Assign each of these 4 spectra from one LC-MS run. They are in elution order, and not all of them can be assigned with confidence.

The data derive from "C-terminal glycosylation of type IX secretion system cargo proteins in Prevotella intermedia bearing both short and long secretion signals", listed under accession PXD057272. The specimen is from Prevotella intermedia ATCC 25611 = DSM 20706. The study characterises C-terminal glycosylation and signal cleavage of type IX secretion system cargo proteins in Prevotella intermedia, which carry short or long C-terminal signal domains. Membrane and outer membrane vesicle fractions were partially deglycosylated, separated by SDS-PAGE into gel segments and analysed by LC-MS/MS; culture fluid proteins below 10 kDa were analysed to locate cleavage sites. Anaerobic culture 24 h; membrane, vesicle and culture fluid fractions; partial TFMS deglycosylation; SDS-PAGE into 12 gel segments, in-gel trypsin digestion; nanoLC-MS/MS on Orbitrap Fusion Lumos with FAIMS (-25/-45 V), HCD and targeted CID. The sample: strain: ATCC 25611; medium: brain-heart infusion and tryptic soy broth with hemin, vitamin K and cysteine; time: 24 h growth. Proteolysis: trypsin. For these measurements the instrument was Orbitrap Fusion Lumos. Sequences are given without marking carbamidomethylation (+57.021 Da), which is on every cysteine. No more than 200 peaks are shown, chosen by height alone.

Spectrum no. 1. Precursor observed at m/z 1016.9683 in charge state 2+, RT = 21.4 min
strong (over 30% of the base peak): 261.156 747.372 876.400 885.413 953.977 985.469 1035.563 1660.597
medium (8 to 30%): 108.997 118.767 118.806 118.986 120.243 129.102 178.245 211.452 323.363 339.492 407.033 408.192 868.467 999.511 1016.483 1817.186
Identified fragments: 129.102 y1-H2O, 261.156 y2, 408.192 y3, 747.372 y6, 1035.563 y9-CH4SO
Candidate sequences:
* LSPDGTM[Oxidation]TDHSKPELM[Oxidation]NK (60%)

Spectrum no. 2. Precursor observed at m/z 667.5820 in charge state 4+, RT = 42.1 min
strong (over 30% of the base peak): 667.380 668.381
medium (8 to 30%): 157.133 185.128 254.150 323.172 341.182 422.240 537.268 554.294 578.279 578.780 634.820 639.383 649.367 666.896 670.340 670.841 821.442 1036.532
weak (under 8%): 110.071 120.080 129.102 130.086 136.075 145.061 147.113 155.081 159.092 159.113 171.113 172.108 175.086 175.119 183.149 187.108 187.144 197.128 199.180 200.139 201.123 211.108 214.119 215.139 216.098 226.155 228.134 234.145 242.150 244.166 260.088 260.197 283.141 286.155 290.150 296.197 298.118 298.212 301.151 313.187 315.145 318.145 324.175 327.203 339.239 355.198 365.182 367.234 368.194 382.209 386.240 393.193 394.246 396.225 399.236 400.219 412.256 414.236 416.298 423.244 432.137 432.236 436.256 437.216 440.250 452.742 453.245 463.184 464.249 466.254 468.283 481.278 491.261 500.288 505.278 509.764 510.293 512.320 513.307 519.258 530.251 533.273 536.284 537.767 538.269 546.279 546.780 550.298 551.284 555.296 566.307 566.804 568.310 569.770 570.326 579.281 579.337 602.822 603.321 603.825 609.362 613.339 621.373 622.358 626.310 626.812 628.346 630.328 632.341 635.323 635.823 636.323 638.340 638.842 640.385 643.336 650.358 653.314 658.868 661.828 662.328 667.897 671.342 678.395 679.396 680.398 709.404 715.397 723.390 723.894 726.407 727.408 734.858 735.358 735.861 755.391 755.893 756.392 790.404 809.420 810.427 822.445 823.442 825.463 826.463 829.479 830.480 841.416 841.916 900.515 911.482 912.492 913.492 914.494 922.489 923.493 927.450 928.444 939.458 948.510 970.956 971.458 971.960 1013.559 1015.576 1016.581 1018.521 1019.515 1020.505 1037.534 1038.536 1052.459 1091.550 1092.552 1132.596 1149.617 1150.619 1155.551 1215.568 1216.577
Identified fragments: 110.071 imm H, 120.080 imm F, 159.092 imm W, 175.119 y1, 187.144 a2, 197.128 b2-H2O, 215.139 b2, 296.197 b3-H2O, 393.193 y3, 466.254 y4-CH4SO, 500.288 b4, 530.251 y4, 546.279 y10-CH4SO^2, 546.780 y10-CH4SO^2 13C, 569.770 y10-NH3^2, 578.279 y10^2, 578.780 y10^2 13C, 579.281 y10^2 13C2, 579.337 y5-CH4SO, 602.822 y11-CH4SO^2, 603.321 y11-CH4SO^2 13C, 603.825 y11-CH4SO^2 13C2, 626.310 y5-NH3, 628.346 b5, 634.820 y11^2, 635.323 y11^2 13C, 635.823 y11^2 13C2, 636.323 y11^2 13C3, 638.340 y12-CH4SO^2, 638.842 y12-CH4SO^2 13C, 643.336 y5, 661.828 y12-NH3^2, 662.328 y12-NH3^2 13C, 670.340 y12^2, 670.841 y12^2 13C, 671.342 y12^2 13C2, 709.404 b6-H2O, 723.390 y14-CH4SO^2, 723.894 y14-CH4SO^2 13C, 726.407 y6-CH4SO, 727.408 y6-CH4SO 13C, 755.391 y14^2, 755.893 y14^2 13C, 756.392 y14^2 13C2, 790.404 y6, 809.420 y16-CH4SO^2, 841.416 y16^2, 841.916 y16^2 13C, 939.458 b19^2, 970.956 y19^2, 971.458 y19^2 13C, 971.960 y19^2 13C2, 1091.550 y10-CH4SO, 1092.552 y10-CH4SO 13C, 1155.551 y10, 1215.568 b12, 1216.577 b12 13C
Candidate sequences:
* LTVWQVSGDGDGLAIGGNHFIHAM[Oxidation]R (99%)
Probable second peptide in the scan: ALINTPDVSYLK, charge 2, m/z 667.37; its peaks: 147.113 y1, 185.128 b2, 260.197 y2, 298.212 b3, 412.256 b4, 510.293 y4, 513.307 b5, 609.362 y5, 821.442 y7, 911.482 b9, 922.489 y8, 1036.532 y9, 1149.617 y10

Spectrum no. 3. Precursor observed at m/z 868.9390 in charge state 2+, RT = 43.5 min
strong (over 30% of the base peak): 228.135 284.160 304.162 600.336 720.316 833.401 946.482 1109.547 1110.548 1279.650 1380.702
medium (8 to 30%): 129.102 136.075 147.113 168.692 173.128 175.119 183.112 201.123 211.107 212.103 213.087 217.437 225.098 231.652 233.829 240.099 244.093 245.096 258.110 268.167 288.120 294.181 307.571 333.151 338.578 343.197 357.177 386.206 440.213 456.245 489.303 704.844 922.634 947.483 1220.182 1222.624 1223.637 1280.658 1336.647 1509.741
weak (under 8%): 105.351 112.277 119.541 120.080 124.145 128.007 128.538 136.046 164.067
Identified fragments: 136.075 imm Y, 173.128 int IS-CO, 175.119 y1, 183.112 int IS-H2O, 201.123 int IS, 211.107 b2-NH3, 228.135 b2, 244.093 int NE, 288.120 int ETG, 304.162 y2, 357.177 b3, 440.213 b4-H2O, 720.316 y6, 833.401 y7, 946.482 y8, 947.483 y8 13C, 1109.547 y9, 1110.548 y9 13C, 1222.624 y10, 1223.637 y10 13C, 1279.650 y11, 1280.658 y11 13C, 1380.702 y12, 1509.741 y13
Candidate sequences:
* LNETGLYIISAEEER (99%)

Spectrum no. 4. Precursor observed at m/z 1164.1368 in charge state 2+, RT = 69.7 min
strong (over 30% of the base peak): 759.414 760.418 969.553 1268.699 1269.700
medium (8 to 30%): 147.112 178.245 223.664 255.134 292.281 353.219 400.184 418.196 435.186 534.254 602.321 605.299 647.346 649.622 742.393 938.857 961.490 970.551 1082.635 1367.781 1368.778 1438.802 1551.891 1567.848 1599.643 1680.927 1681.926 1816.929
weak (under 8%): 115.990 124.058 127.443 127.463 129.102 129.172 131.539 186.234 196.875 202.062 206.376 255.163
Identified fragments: 435.186 int SFAE, 534.254 b5, 647.346 b6, 742.393 y6-NH3, 759.414 y6, 760.418 y6 13C, 969.553 y8, 970.551 y8 13C, 1082.635 y9, 1268.699 y11, 1269.700 y11 13C, 1367.781 y12, 1368.778 y12 13C, 1438.802 y13, 1567.848 y14, 1680.927 y15, 1681.926 y15 13C
Candidate sequences:
* VSFAEILEAVGELPIPPYLNR (90%)